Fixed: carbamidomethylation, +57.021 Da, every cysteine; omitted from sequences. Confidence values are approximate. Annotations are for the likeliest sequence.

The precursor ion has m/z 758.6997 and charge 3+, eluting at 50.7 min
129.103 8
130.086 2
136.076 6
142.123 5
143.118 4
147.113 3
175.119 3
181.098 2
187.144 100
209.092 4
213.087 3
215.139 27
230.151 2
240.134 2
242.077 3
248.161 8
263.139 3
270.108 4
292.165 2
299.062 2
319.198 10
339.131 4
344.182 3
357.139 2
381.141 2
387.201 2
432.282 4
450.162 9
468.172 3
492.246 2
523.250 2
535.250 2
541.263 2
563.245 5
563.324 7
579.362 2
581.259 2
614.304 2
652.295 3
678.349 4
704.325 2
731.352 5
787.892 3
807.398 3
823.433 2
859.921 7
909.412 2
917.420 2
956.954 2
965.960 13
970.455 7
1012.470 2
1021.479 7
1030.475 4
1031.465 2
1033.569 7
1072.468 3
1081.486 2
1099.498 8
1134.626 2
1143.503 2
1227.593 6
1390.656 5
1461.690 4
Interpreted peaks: y1 = 147.113, y2 = 248.161, y3 = 319.198, y4 = 432.282, y5 = 563.324, y6 = 678.349, y7 = 807.398, y8 = 970.455, y9 = 1099.498, y10 = 1227.593, y10^2+ = 614.304, y11 = 1390.656, y12 = 1461.690, y12^2+ = 731.352, y13^2+ = 787.892, y15^2+ = 859.921, y17^2+ = 965.960, y18^2+ = 1030.475, b2 = 215.139, b3 = 344.182, y1-18 = 129.103, y1-17 = 130.086, y2-18 = 230.151, y9-18 = 1081.486, y17-18^2+ = 956.954, y18-18^2+ = 1021.479, a2 = 187.144, internal PD = 213.087, internal PDG = 270.108, internal YK = 292.165, internal PDGS = 357.139, internal AYKE = 492.246, internal PDGSIA = 541.263, immonium Y = 136.076
Sequence: TIEPDGSIAYKEYEDMIATK, probability 0.99
Mods: none
Formula: C100H156N22O36S
Theoretical neutral mass: 2273.0773 Da
Backbone bonds with an ion: 16 of 19
Organism: Homo sapiens
Precursor neutral mass: 2273.077 Da

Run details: Species sampled: Homo sapiens. Ion dissociation was performed by HCD.